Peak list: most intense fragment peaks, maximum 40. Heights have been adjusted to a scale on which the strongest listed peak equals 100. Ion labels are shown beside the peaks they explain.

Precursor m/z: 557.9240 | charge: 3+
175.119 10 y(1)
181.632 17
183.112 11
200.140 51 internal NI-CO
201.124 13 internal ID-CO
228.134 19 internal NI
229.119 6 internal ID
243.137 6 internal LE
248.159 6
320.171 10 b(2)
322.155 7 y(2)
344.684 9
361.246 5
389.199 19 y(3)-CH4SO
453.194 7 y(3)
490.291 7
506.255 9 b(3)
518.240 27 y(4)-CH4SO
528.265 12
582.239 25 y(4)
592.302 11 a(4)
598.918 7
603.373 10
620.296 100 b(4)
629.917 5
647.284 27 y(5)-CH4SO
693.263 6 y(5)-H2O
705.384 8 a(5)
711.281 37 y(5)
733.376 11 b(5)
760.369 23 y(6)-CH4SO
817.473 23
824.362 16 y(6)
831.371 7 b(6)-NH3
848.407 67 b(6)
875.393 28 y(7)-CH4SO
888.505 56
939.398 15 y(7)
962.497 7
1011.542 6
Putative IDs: {"RYWNIDLEEMM[+15.9949]R": "90%", "RYWNIDLEEM[+15.9949]MR": "10%"}
The site of the modification is ambiguous.
Theoretical neutral mass: 1670.7545 Da
Precursor error: -2.6 ppm
Protein: Small ribosomal subunit protein uS2c (rps2, P56797)
Location: 4-15

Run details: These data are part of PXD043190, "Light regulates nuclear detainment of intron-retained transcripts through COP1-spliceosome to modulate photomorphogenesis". The sample material stems from Arabidopsis thaliana. Experimental condition: genotype: DCS1 overexpression (YFP tag); treatment: immunoprecipitation bait DCS1 (YFP tag). The protease used was trypsin. Acquisition details: instrument Orbitrap Fusion, fragmentation HCD.